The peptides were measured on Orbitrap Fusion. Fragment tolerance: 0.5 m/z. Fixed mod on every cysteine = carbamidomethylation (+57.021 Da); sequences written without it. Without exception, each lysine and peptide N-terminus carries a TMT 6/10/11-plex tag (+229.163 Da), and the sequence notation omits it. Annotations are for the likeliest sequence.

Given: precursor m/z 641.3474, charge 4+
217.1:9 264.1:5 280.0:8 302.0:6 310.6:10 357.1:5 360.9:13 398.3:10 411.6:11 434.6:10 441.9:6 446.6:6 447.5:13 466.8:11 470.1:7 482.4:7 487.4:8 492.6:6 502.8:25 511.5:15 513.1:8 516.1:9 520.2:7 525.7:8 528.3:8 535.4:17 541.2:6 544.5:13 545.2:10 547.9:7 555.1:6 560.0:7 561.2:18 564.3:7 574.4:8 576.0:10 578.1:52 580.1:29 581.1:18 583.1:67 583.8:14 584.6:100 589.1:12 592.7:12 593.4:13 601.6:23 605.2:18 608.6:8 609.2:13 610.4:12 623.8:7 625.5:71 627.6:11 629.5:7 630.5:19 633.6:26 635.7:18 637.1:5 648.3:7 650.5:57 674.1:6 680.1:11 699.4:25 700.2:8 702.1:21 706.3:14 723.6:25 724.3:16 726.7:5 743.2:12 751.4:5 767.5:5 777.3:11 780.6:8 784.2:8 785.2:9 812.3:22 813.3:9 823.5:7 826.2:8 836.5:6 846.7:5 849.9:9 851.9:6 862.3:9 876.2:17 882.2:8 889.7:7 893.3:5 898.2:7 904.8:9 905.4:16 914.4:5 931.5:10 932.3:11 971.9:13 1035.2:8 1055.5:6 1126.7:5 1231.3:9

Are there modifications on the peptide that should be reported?
Yes, this peptide carries phosphorylation on S11 and oxidation on M14.

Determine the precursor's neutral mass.
2561.360 Da = 4 × (m/z − 1.00728).

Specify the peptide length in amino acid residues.
19 residues.

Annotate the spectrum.
580.1 (y3 +GFK), 784.2 (y5 +FG), 931.5 (y6 +M(+15.99)), 583.1 (y8^2 +PH), 876.2 (y13^2), 584.6 (y13^3), 932.3 (y14^2 +L), 555.1 (b3 +LVI), 812.3 (b6 +GSL), 674.1 (y10-98^2), 650.5 (b11-98^2), 767.5 (b13-98^2), 699.4 (b11^2 or b5), 813.3 (b6 13C)

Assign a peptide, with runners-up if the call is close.
1) LVIGSLPAHLS(+79.97)PHM(+15.99)FGGFK 0.98

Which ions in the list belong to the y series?
y3, y5, y6, y8, y13 and y14.

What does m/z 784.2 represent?
That's y5 at m/z 784.2, in other words the last 5 residues (FGGFK), charge 1+.

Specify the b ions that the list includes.
b3 and b6.

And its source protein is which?
E3 ubiquitin-protein ligase ZNRF2 (ZNRF2, Q8NHG8), residues 141 to 159.